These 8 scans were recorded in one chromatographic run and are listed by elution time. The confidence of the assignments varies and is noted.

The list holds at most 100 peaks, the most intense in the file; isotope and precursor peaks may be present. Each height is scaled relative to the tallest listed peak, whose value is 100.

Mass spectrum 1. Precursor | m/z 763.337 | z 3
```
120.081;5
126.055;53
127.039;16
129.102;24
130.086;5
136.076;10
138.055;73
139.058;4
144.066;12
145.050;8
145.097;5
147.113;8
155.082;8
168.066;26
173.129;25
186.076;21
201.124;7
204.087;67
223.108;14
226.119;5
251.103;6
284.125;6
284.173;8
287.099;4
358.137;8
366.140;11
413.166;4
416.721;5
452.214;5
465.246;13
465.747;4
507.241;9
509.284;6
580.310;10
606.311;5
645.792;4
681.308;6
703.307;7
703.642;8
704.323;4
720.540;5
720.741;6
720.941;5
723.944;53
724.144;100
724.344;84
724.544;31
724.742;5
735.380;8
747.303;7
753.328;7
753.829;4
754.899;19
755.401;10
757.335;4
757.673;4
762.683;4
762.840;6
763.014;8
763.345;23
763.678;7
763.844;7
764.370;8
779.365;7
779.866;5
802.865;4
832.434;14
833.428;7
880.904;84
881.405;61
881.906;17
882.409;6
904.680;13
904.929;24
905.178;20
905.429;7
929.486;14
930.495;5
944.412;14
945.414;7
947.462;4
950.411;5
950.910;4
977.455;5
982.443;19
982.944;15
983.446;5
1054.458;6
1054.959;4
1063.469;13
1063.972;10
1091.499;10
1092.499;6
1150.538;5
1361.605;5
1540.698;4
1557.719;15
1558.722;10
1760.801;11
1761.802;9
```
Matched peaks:
- 147.11: y1 +K
- 284.17: y2 +H
- 947.46: y8
- 251.10: b2 +SY
- 129.10: y1-H2O
- 130.09: y1-NH3
- 223.11: a2
- 138.06: oxonium HexNAc fragment
- 144.07: oxonium HexNAc fragment
- 168.07: oxonium HexNAc-2H2O
- 186.08: oxonium HexNAc-H2O
- 204.09: oxonium HexNAc
- 366.14: oxonium HexHexNAc
- 779.37: Y0 2+
- 880.90: Y1 2+
- 982.44: Y2 2+
- 1063.47: Y3 2+
- 1557.72: Y0
- 1760.80: Y1
- 136.08: imm(Y)
- 139.06: oxonium HexNAc fragment isotope
- 779.87: Y0 2+ isotope
- 881.41: Y1 2+ isotope
- 881.91: Y1 2+ 2nd isotope
- 882.41: Y1 2+ 3rd isotope
- 982.94: Y2 2+ isotope
- 983.45: Y2 2+ 2nd isotope
- 1063.97: Y3 2+ isotope
- 1558.72: Y0 isotope
- 1761.80: Y1 isotope
Peptide: SYSSSVN[Glycan:HexNAc2Hex2]GSEYLHK
Confidence in the match: good, 90%
Molecular formula: C95H146N20O45

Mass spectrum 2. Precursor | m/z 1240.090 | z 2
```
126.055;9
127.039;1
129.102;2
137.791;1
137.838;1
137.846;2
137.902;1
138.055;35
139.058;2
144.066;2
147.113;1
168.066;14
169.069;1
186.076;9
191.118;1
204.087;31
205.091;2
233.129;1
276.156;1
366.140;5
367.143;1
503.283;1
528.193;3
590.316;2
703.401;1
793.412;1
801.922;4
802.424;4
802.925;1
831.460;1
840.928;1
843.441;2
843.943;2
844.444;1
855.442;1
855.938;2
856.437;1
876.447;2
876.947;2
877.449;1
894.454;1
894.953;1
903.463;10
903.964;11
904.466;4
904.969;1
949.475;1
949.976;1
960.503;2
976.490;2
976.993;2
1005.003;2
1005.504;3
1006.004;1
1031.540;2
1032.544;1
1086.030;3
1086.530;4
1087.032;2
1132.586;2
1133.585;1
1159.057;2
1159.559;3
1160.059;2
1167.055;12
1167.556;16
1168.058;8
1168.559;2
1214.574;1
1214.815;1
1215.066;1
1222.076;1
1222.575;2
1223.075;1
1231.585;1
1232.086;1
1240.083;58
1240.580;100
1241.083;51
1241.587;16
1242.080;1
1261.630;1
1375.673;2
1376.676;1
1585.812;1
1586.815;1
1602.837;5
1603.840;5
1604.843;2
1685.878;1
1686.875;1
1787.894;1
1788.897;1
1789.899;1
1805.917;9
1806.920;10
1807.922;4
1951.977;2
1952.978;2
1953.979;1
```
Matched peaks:
- 147.11: y1 +K
- 276.16: y2 +E
- 503.28: y4 +NL
- 590.32: y5 +S
- 703.40: y6 +L
- 831.46: y7 +Q
- 960.50: y8 +E
- 1031.54: y9 +A
- 1132.59: y10 +T
- 1261.63: y11 +E
- 1375.67: y12 +N
- 129.10: y1-H2O
- 138.06: oxonium HexNAc fragment
- 144.07: oxonium HexNAc fragment
- 168.07: oxonium HexNAc-2H2O
- 186.08: oxonium HexNAc-H2O
- 204.09: oxonium HexNAc
- 366.14: oxonium HexHexNAc
- 528.19: oxonium Hex2HexNAc
- 801.92: Y0 2+
- 903.46: Y1 2+
- 976.49: Y1+Fuc 2+
- 1005.00: Y2 2+
- 1086.03: Y3 2+
- 1167.06: Y4 2+
- 1602.84: Y0
- 1805.92: Y1
- 1951.98: Y1+Fuc
- 1240.08: precursor 2+
- 139.06: oxonium HexNAc fragment isotope
- 169.07: oxonium HexNAc-2H2O isotope
- 205.09: oxonium HexNAc isotope
- 367.14: oxonium HexHexNAc isotope
- 802.42: Y0 2+ isotope
- 802.93: Y0 2+ 2nd isotope
- 903.96: Y1 2+ isotope
- 904.47: Y1 2+ 2nd isotope
- 904.97: Y1 2+ 3rd isotope
- 976.99: Y1+Fuc 2+ isotope
- 1005.50: Y2 2+ isotope
- 1006.00: Y2 2+ 2nd isotope
- 1032.54: y9 isotope
- 1086.53: Y3 2+ isotope
- 1087.03: Y3 2+ 2nd isotope
- 1133.59: y10 isotope
- 1167.56: Y4 2+ isotope
- 1168.06: Y4 2+ 2nd isotope
- 1168.56: Y4 2+ 3rd isotope
- 1240.58: precursor 2+ isotope
- 1241.08: precursor 2+ 2nd isotope
- 1241.59: precursor 2+ 3rd isotope
- 1376.68: y12 isotope
- 1603.84: Y0 isotope
- 1604.84: Y0 2nd isotope
- 1806.92: Y1 isotope
- 1807.92: Y1 2nd isotope
- 1952.98: Y1+Fuc isotope
- 1953.98: Y1+Fuc 2nd isotope
Peptide: KVN[Glycan:HexNAc2Hex2Fuc1]ETAEQLSNLEK
Confidence in the match: good, 90%
Molecular formula: C101H171N21O50

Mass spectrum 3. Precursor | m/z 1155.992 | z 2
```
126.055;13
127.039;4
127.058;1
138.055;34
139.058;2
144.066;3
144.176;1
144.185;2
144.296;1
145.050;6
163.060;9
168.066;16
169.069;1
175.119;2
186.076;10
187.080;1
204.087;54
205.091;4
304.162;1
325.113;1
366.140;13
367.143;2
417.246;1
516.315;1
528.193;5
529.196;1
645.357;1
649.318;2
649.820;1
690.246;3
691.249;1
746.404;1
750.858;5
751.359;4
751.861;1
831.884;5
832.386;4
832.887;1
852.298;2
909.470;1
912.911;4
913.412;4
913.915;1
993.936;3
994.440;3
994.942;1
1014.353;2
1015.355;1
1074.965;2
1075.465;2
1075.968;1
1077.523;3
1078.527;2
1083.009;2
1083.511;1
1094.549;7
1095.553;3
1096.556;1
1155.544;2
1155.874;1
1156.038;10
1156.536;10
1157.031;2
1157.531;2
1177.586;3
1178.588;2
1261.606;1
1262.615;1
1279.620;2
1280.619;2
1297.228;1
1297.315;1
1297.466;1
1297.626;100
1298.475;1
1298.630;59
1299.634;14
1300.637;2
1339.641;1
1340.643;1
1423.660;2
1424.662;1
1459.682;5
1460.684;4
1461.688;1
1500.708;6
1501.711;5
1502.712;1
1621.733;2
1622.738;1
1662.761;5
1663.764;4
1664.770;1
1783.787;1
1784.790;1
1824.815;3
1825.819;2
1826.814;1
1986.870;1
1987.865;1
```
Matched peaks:
- 175.12: y1 +R
- 516.32: y4 +VIE
- 645.36: y5 +E
- 909.47: y7 +YT
- 138.06: oxonium HexNAc fragment
- 144.07: oxonium HexNAc fragment
- 168.07: oxonium HexNAc-2H2O
- 186.08: oxonium HexNAc-H2O
- 204.09: oxonium HexNAc
- 366.14: oxonium HexHexNAc
- 528.19: oxonium Hex2HexNAc
- 649.32: Y1 2+
- 750.86: Y2 2+
- 831.88: Y3 2+
- 912.91: Y4 2+
- 993.94: Y5 2+
- 1094.55: Y0
- 1297.63: Y1
- 1500.71: Y2
- 1662.76: Y3
- 1824.82: Y4
- 139.06: oxonium HexNAc fragment isotope
- 169.07: oxonium HexNAc-2H2O isotope
- 187.08: oxonium HexNAc-H2O isotope
- 205.09: oxonium HexNAc isotope
- 367.14: oxonium HexHexNAc isotope
- 529.20: oxonium Hex2HexNAc isotope
- 649.82: Y1 2+ isotope
- 751.36: Y2 2+ isotope
- 751.86: Y2 2+ 2nd isotope
- 832.39: Y3 2+ isotope
- 832.89: Y3 2+ 2nd isotope
- 913.41: Y4 2+ isotope
- 913.92: Y4 2+ 2nd isotope
- 994.44: Y5 2+ isotope
- 994.94: Y5 2+ 2nd isotope
- 1095.55: Y0 isotope
- 1096.56: Y0 2nd isotope
- 1298.63: Y1 isotope
- 1299.63: Y1 2nd isotope
- 1300.64: Y1 3rd isotope
- 1501.71: Y2 isotope
- 1502.71: Y2 2nd isotope
- 1663.76: Y3 isotope
- 1664.77: Y3 2nd isotope
- 1825.82: Y4 isotope
- 1826.81: Y4 2nd isotope
Peptide: AN[Glycan:HexNAc2Hex5]YTEVIER
Confidence in the match: good, 90%
Molecular formula: C93H151N15O52
From protein: Transferrin (692564, O97158)
Taxon: Bombyx mori

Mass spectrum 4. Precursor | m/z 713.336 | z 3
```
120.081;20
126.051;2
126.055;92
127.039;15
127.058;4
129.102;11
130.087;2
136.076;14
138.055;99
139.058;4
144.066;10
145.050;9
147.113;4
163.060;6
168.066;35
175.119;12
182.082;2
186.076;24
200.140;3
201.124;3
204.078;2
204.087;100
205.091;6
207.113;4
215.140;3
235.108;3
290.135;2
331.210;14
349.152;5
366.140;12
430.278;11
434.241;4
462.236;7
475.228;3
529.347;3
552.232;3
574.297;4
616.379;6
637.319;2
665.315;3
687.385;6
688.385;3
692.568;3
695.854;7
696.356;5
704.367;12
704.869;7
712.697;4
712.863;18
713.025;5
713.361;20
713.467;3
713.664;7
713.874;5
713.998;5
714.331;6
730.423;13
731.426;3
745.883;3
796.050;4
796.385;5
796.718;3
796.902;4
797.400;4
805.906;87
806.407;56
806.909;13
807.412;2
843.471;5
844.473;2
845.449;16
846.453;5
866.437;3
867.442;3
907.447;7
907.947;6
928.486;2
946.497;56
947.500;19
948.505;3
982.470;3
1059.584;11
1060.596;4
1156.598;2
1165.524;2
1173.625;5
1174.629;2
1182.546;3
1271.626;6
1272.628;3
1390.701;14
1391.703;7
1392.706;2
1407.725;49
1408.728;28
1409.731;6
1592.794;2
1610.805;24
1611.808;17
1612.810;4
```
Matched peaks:
- 175.12: y1 +R
- 331.21: y3 +GV
- 430.28: y4 +V
- 529.35: y5 +V
- 616.38: y6 +S
- 730.42: y7 +N
- 845.45: y8 +D
- 946.50: y9 +T
- 1059.58: y10 +I
- 1173.63: y11 +N
- 235.11: b2 +FS
- 349.15: b3 +N
- 462.24: b4 +I
- 928.49: y9-H2O
- 1156.60: y11-NH3
- 207.11: a2
- 434.24: a4
- 138.06: oxonium HexNAc fragment
- 144.07: oxonium HexNAc fragment
- 168.07: oxonium HexNAc-2H2O
- 186.08: oxonium HexNAc-H2O
- 204.09: oxonium HexNAc
- 366.14: oxonium HexHexNAc
- 704.37: Y0 2+
- 805.91: Y1 2+
- 907.45: Y2 2+
- 1407.73: Y0
- 1610.81: Y1
- 215.14: int(IT)
- 120.08: imm(F)
- 139.06: oxonium HexNAc fragment isotope
- 205.09: oxonium HexNAc isotope
- 704.87: Y0 2+ isotope
- 731.43: y7 isotope
- 806.41: Y1 2+ isotope
- 806.91: Y1 2+ 2nd isotope
- 807.41: Y1 2+ 3rd isotope
- 846.45: y8 isotope
- 907.95: Y2 2+ isotope
- 947.50: y9 isotope
- 948.51: y9 2nd isotope
- 1060.60: y10 isotope
- 1174.63: y11 isotope
- 1408.73: Y0 isotope
- 1409.73: Y0 2nd isotope
- 1611.81: Y1 isotope
- 1612.81: Y1 2nd isotope
Peptide: FSN[Glycan:HexNAc2Hex2]ITDNSVVGVR
Confidence in the match: good, 90%
Molecular formula: C88H144N20O41

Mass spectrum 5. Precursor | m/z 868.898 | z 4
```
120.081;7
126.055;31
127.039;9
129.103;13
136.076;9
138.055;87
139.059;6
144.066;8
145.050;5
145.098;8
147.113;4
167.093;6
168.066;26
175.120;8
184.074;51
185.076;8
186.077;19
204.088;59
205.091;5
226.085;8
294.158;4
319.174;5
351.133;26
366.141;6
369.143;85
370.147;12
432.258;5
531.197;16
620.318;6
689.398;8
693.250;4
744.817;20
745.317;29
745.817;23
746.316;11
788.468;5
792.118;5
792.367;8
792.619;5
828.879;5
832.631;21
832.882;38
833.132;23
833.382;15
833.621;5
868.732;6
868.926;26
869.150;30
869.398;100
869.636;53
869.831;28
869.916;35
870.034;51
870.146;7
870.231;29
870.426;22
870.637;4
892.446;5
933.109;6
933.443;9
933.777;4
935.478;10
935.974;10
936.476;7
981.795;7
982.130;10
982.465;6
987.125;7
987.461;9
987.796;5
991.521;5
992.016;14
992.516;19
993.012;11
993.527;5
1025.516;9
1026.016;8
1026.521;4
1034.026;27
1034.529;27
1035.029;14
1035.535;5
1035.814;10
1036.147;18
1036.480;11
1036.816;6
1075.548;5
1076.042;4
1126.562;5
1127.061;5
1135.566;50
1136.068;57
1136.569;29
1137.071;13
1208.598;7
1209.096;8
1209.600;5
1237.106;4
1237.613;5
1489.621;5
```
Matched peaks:
- 175.12: y1 +R
- 319.17: y3 +GS
- 432.26: y4 +L
- 689.40: y7 +SAV
- 788.47: y8 +V
- 892.45: b7
- 138.06: oxonium HexNAc fragment
- 144.07: oxonium HexNAc fragment
- 168.07: oxonium HexNAc-2H2O
- 186.08: oxonium HexNAc-H2O
- 204.09: oxonium HexNAc
- 366.14: oxonium HexHexNAc
- 933.11: Y4 3+
- 987.13: Y5 3+
- 1034.03: Y0 2+
- 1135.57: Y1 2+
- 1208.60: Y1+Fuc 2+
- 1237.11: Y2 2+
- 136.08: imm(Y)
- 139.06: oxonium HexNAc fragment isotope
- 205.09: oxonium HexNAc isotope
- 933.44: Y4 3+ isotope
- 933.78: Y4 3+ 2nd isotope
- 987.46: Y5 3+ isotope
- 987.80: Y5 3+ 2nd isotope
- 1034.53: Y0 2+ isotope
- 1035.03: Y0 2+ 2nd isotope
- 1035.54: Y0 2+ 3rd isotope
- 1136.07: Y1 2+ isotope
- 1136.57: Y1 2+ 2nd isotope
- 1137.07: Y1 2+ 3rd isotope
- 1209.10: Y1+Fuc 2+ isotope
- 1209.60: Y1+Fuc 2+ 2nd isotope
- 1237.61: Y2 2+ isotope
Peptide: YKKDELDN[Glycan:HexNAc3Hex4Fuc1]GTDVSAVLGSR selected as M+2
Confidence in the match: good, 90%
Molecular formula: C141H232N28O72

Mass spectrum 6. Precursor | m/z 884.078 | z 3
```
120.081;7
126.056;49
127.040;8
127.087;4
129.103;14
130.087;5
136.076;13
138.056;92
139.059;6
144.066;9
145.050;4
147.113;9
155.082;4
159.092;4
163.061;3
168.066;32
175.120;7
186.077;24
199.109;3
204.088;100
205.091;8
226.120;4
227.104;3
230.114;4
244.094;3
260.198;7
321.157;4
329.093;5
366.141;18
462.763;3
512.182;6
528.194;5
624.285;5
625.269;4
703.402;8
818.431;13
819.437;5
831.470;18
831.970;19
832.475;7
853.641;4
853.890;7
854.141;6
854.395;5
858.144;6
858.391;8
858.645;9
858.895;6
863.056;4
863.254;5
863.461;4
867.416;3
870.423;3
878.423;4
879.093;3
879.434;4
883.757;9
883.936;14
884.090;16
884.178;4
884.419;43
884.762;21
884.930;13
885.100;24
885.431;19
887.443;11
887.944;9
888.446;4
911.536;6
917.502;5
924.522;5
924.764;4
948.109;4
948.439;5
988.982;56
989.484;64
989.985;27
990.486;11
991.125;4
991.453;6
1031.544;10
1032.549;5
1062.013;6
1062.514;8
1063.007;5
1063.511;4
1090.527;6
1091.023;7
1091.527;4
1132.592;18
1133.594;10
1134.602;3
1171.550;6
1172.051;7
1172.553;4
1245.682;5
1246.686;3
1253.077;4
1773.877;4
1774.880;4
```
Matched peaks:
- 147.11: y1 +K
- 260.20: y2 +L
- 703.40: y7
- 818.43: y8 +D
- 917.50: y9 +V
- 1031.54: y10 +N
- 1132.59: y11 +T
- 1245.68: y12 +L
- 129.10: y1-H2O
- 130.09: y1-NH3
- 512.18: b5-NH3
- 624.29: b6-H2O
- 625.27: b6-NH3
- 138.06: oxonium HexNAc fragment
- 144.07: oxonium HexNAc fragment
- 168.07: oxonium HexNAc-2H2O
- 186.08: oxonium HexNAc-H2O
- 204.09: oxonium HexNAc
- 366.14: oxonium HexHexNAc
- 528.19: oxonium Hex2HexNAc
- 887.44: Y0 2+
- 988.98: Y1 2+
- 1062.01: Y1+Fuc 2+
- 1090.53: Y2 2+
- 1171.55: Y3 2+
- 1773.88: Y0
- 127.09: int(GP-CO)
- 155.08: int(GP)
- 139.06: oxonium HexNAc fragment isotope
- 205.09: oxonium HexNAc isotope
- 819.44: y8 isotope
- 887.94: Y0 2+ isotope
- 888.45: Y0 2+ 2nd isotope
- 989.48: Y1 2+ isotope
- 989.99: Y1 2+ 2nd isotope
- 990.49: Y1 2+ 3rd isotope
- 1032.55: y10 isotope
- 1062.51: Y1+Fuc 2+ isotope
- 1063.01: Y1+Fuc 2+ 2nd isotope
- 1063.51: Y1+Fuc 2+ 3rd isotope
- 1091.02: Y2 2+ isotope
- 1091.53: Y2 2+ 2nd isotope
- 1133.59: y11 isotope
- 1134.60: y11 2nd isotope
- 1172.05: Y3 2+ isotope
- 1172.55: Y3 2+ 2nd isotope
- 1246.69: y12 isotope
- 1774.88: Y0 isotope
Peptide: EGPMNLTNVDGSEAVLK with an N-glycan of about 876 Da, composition not settled
Confidence in the match: good, 90%

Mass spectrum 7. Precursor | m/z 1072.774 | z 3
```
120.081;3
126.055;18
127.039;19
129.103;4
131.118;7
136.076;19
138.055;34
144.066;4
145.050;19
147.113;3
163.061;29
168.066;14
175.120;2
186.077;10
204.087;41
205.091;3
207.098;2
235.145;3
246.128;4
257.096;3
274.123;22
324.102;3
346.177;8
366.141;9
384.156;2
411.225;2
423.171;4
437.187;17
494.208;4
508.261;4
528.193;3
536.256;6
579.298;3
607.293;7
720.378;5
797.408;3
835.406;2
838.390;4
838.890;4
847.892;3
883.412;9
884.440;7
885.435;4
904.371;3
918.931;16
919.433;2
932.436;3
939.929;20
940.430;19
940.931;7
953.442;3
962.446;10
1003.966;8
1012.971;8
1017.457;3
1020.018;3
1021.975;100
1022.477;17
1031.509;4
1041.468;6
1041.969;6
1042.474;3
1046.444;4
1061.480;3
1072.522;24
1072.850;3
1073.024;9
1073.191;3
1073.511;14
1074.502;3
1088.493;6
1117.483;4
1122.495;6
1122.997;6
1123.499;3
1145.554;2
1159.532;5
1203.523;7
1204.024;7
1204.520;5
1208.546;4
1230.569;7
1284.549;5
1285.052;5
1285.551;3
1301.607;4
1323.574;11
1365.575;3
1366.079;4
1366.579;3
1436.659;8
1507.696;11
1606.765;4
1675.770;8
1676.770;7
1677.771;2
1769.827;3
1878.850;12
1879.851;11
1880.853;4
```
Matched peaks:
- 147.11: y1 +K
- 411.23: y3 +TY
- 797.41: y7
- 884.44: y8 +S
- 1031.51: y9 +F
- 1145.55: y10 +N
- 384.16: b3 +YGY
- 129.10: y1-H2O
- 138.06: oxonium HexNAc fragment
- 144.07: oxonium HexNAc fragment
- 168.07: oxonium HexNAc-2H2O
- 186.08: oxonium HexNAc-H2O
- 204.09: oxonium HexNAc
- 366.14: oxonium HexHexNAc
- 528.19: oxonium Hex2HexNAc
- 838.39: Y0 2+
- 939.93: Y1 2+
- 1041.47: Y2 2+
- 1122.50: Y3 2+
- 1203.52: Y4 2+
- 1284.55: Y5 2+
- 1675.77: Y0
- 1878.85: Y1
- 120.08: imm(F)
- 136.08: imm(Y)
- 205.09: oxonium HexNAc isotope
- 838.89: Y0 2+ isotope
- 885.44: y8 isotope
- 940.43: Y1 2+ isotope
- 940.93: Y1 2+ 2nd isotope
- 1041.97: Y2 2+ isotope
- 1042.47: Y2 2+ 2nd isotope
- 1123.00: Y3 2+ isotope
- 1123.50: Y3 2+ 2nd isotope
- 1204.02: Y4 2+ isotope
- 1204.52: Y4 2+ 2nd isotope
- 1285.05: Y5 2+ isotope
- 1285.55: Y5 2+ 2nd isotope
- 1676.77: Y0 isotope
- 1677.77: Y0 2nd isotope
- 1879.85: Y1 isotope
- 1880.85: Y1 2nd isotope
Peptide: YGYFN[Glycan:HexNAc2Hex7]FSSAEVTYK
Confidence in the match: good, 90%
Molecular formula: C138H202N18O69
From protein: Translocon-associated protein subunit beta (732862, Q2F5V9)
Taxon: Bombyx mori

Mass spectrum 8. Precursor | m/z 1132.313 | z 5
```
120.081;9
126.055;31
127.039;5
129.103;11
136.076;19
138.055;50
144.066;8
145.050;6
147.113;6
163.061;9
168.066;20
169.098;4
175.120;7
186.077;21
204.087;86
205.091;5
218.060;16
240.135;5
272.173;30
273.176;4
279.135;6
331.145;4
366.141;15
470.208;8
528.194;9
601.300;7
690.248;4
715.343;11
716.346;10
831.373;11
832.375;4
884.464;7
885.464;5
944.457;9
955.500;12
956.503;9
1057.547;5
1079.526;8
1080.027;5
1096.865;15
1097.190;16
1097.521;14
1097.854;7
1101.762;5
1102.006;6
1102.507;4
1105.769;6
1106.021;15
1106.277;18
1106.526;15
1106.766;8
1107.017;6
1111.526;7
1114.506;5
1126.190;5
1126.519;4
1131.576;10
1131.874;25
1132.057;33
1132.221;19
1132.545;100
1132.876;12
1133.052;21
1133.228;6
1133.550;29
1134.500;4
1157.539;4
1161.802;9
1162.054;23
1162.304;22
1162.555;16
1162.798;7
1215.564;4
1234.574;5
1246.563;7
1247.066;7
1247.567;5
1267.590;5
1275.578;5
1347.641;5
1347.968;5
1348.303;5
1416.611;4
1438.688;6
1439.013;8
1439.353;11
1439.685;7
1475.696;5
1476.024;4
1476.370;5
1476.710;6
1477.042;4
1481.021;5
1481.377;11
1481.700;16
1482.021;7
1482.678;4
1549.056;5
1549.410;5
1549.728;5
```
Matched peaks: nothing assigned
Peptide: unassigned

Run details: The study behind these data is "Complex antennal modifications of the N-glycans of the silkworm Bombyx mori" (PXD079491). The origin of the sample is Bombyx mori. The sample: extract: HILIC glycopeptide enrichment, trypsin in-solution digest. The peptides come from proteins digested with trypsin. Acquisition details: instrument Q Exactive HF, fragmentation HCD.